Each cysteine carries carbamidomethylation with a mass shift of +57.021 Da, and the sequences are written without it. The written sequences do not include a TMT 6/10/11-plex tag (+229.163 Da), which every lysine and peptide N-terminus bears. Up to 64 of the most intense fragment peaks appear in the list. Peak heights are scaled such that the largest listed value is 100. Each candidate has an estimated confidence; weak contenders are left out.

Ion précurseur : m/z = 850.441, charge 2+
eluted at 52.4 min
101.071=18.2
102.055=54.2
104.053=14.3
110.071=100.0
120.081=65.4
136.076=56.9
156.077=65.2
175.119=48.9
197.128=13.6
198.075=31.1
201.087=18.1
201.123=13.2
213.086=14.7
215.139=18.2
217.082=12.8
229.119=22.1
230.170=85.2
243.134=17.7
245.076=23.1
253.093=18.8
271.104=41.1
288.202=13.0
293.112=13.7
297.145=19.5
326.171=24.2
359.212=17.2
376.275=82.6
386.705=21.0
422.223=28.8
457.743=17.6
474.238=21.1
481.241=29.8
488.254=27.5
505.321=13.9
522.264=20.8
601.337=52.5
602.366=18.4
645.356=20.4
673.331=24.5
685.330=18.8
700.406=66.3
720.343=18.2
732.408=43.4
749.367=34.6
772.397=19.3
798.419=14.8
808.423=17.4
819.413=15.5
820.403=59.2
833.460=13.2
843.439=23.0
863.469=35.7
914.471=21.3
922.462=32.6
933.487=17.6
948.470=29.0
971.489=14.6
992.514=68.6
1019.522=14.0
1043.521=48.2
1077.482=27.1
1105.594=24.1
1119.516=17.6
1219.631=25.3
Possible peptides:
* EELVYELNPLDH	99%
Modifications: only the fixed ones
Molecular formula: C74[13C]4H119N16[15N]O25
Cleavages seen: 10 of 11
Peptide ends: one end was not made by the enzyme
Peak assignments:
102.055 → Imm-E
110.071 → Imm-H
136.076 → Imm-Y
156.077 → y1
230.170 → cleaved tag
253.093 → y2-H2O
271.104 → y2
326.171 → int(PLD)
359.212 → b1
481.241 → y4
488.254 → b2
601.337 → b3
700.406 → b4
863.469 → b5
992.514 → b6
1105.594 → b7
1219.631 → b8

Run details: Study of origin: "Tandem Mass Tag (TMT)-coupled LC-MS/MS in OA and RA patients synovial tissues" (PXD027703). The material is from Homo sapiens. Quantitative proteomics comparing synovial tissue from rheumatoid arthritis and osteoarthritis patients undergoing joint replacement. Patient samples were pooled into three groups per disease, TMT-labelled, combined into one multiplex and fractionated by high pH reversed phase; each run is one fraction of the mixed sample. Synovial tissue lysed in SDT buffer (SDS, Tris, DTT), trypsin digestion, TMT labelling, high pH reversed-phase fractionation into fractions, LC-MS/MS on Q Exactive. Experimental condition: run type: fraction series; material: synovial tissue; mixed groups: rheumatoid arthritis pools and osteoarthritis pools; extract: high pH reversed-phase peptide fraction. Protein cleavage by trypsin. Instrument = Q Exactive; fragmentation = HCD.